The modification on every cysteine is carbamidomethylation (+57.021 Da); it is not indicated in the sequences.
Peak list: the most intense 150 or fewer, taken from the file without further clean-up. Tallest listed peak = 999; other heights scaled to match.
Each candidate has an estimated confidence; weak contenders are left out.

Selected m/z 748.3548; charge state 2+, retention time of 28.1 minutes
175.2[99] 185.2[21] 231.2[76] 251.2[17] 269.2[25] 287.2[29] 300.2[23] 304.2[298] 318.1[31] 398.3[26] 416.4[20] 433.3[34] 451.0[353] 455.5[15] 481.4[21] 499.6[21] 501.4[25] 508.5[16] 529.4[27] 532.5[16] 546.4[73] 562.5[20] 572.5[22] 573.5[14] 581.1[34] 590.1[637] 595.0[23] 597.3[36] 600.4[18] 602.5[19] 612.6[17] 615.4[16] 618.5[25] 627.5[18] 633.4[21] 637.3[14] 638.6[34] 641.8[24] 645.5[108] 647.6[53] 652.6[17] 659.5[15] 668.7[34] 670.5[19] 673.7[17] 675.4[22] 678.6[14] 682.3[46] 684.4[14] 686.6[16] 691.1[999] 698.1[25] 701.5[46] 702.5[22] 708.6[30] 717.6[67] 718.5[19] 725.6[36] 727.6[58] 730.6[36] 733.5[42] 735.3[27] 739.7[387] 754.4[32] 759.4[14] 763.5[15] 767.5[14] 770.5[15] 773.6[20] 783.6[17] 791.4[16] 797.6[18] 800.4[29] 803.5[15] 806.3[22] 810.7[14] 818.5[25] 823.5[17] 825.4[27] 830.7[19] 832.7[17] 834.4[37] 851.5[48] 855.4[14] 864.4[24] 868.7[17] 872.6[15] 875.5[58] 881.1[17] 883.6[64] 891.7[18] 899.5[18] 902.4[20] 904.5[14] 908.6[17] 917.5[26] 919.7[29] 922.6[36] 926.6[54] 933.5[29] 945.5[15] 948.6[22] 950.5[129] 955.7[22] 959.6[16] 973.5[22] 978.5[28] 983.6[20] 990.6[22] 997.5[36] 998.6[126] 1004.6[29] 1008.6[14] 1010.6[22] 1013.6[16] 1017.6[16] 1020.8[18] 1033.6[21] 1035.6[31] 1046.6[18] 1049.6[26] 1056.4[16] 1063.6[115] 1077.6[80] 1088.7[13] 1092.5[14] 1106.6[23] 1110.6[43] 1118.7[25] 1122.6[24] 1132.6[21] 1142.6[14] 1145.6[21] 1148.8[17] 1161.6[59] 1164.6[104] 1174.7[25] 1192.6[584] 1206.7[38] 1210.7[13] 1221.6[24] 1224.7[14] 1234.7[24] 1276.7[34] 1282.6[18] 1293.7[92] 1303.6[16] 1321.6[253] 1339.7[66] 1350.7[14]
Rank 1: DSDYDRVVLEER
Match probability: 0.99
Mods: none
Precursor mass error: -0.0 ppm
Intensity explained: 63%
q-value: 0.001
Peak identities: 175.2 (y1), 304.2 (y2), 433.3 (y3), 546.4 (y4), 645.5 (y5), 451.0 (y7 2+), 590.1 (y9 2+), 1293.7 (y10), 691.1 (y11 2+), 318.1 (b3), 481.4 (b4), 851.5 (b7), 950.5 (b8), 1063.6 (b9), 1192.6 (b10), 1321.6 (b11), 287.2 (y2-NH3), 529.4 (y4-NH3), 883.6 (y7-NH3), 997.5 (y8-H2O), 998.6 (y8-NH3), 1161.6 (y9-NH3), 1276.7 (y10-NH3), 300.2 (b3-H2O), 735.3 (b6-NH3), 834.4 (b7-NH3), 933.5 (b8-NH3), 1174.7 (b10-H2O), 1035.6 (a9), 1164.6 (a10), 739.7 (parent-H2O 2+)

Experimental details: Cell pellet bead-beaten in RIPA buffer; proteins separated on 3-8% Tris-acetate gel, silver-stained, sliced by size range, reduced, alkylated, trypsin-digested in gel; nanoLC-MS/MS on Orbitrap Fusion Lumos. Sample conditions: run type: fraction series; organism: Candidatus Nanohaloarchaeum antarcticus with Halorubrum lacusprofundi (enrichment co-culture); material: cells (whole cell protein extract); extract: SDS-PAGE gel slice, in-gel trypsin digest; fraction: gel slice 52-95 kDa. The proteins underwent trypsin digestion. What were the spectra measured on? Orbitrap Fusion Lumos. Fragments were measured at unit resolution, so match them within 0.5 m/z.